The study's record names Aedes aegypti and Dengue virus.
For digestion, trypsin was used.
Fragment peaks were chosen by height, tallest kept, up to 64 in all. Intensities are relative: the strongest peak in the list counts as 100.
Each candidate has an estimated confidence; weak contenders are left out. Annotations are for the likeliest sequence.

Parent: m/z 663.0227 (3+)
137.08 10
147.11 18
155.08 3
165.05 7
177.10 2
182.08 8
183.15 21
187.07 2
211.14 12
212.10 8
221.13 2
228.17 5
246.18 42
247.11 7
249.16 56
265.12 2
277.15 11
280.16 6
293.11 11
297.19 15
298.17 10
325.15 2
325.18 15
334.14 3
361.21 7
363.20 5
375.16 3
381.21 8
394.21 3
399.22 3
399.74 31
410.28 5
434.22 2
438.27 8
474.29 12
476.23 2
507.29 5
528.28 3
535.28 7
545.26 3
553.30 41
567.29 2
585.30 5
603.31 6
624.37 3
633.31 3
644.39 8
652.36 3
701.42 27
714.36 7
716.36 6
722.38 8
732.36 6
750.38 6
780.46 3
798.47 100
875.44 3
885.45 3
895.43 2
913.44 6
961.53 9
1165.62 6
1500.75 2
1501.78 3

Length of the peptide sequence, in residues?
Peptide length = 18 residues.

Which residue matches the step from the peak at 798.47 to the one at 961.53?
The residue mass of tyrosine (Y) is 163.06, which matches the gap of 163.06.

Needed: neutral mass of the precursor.
Take the m/z, subtract 1.00728, multiply what remains by 3, and you get 1986.046 Da.

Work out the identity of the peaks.
y8 = 798.47, a2 = 249.16, y2 = 246.18, internal-PGGILD = 553.30, y8(2+) = 399.74, y7 = 701.42, internal-IP-CO = 183.15, y1 = 147.11, internal-PGGI = 325.18, internal-IP = 211.14, y4 = 474.29, b2 = 277.15, internal-PLS = 298.17, y9 = 961.53, y6 = 644.39, internal-PGG = 212.10, internal-PGGIL = 438.27, y3 = 361.21, internal-PLS-H2O = 280.16, internal-PLSTFG = 603.31, y11 = 1165.62, y2-H2O = 228.17, internal-PLST = 399.22, internal-PG = 155.08, internal-YPGG = 375.16, y8-H2O = 780.46

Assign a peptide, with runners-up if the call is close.
YIPLSTFGFYPGGILDVK
How sure: almost certain, 99%

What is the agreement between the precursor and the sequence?
Using the theoretical m/z of 663.0240, one obtains an error of -2.0 ppm.

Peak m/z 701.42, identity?
You are looking at y7 at m/z 701.42, which corresponds to the last 7 residues (GGILDVK), charge 1+.

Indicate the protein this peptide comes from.
GOST seven transmembrane domain-containing protein (5576026, A0A903V5L5, Aedes aegypti), residues 37 to 54 (not unique: other genes encoding it, 1).

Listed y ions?
y1, y2, y3, y4, y6, y7, y8, y9 and y11.